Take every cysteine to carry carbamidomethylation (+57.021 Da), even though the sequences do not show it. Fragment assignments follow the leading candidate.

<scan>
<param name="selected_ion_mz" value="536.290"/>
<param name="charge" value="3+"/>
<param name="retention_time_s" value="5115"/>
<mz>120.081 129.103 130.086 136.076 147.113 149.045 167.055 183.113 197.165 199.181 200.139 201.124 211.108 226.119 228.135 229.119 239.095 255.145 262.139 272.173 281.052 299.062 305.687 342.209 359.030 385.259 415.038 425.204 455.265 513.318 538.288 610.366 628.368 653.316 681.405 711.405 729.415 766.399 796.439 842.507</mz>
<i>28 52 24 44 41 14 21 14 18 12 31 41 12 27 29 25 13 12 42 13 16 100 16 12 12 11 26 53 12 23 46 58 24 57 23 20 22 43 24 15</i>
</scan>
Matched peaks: 200.139 a2+; 211.108 b2-NH3+; 228.135 b2+; 255.145 y2-NH3+; 272.173 y2+; 305.687 y5++; 385.259 y3+; 455.265 b4+; 513.318 y4+; 610.366 y5+; 681.405 y6+; 796.439 y7+
First choice: NLNIQEVDAPQLPR
Est. probability: 0.99
Elemental formula: C69H115N21O23 | Theoretical neutral mass: 1605.8475 Da | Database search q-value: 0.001 | Order not shown by the fragments: N1-L2, N3-I4, Q5-V7, P13-R14

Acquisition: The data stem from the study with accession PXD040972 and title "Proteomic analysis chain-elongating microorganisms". Conditions of this sample: organism: Clostridium kluyveri-dominated enrichment culture; material: cell pellet; medium: mineral medium. Digestion enzyme: trypsin. The fragmentation method was HCD, and the measurements were made on Q Exactive.